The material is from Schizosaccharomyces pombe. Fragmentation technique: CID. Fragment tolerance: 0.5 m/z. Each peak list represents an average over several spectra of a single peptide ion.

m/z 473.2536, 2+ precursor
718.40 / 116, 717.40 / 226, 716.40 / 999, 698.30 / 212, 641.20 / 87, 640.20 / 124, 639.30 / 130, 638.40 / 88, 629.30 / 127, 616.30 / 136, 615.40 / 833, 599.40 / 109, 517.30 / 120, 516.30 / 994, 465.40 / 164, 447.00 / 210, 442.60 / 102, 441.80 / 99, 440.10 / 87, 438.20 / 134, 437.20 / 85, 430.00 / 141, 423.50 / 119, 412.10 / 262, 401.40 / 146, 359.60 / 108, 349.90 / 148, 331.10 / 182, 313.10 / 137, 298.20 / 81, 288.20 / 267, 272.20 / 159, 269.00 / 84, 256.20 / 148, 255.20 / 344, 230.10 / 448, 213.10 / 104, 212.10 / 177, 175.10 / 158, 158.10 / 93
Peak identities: 175.10 y1 +R, 288.20 y2 +I, 401.40 y3 +I, 516.30 y4 +D, 615.40 y5 +V, 716.40 y6 +T, 230.10 b2 +ND, 331.10 b3 +T, 158.10 y1-NH3, 212.10 b2-H2O, 313.10 b3-H2O, 412.10 b4-H2O, 517.30 y4 isotope, 616.30 y5 isotope, 717.40 y6 isotope
Best candidate: NDTVDIIR, 0.99
Modified residues: none
Chemical formula: C39H68N12O15
Cleavages seen: 6 of 7
Protein: Small ribosomal subunit protein mS47 (snr1, O74802)
Organism: Schizosaccharomyces pombe
Order not shown by the fragments: N1-D2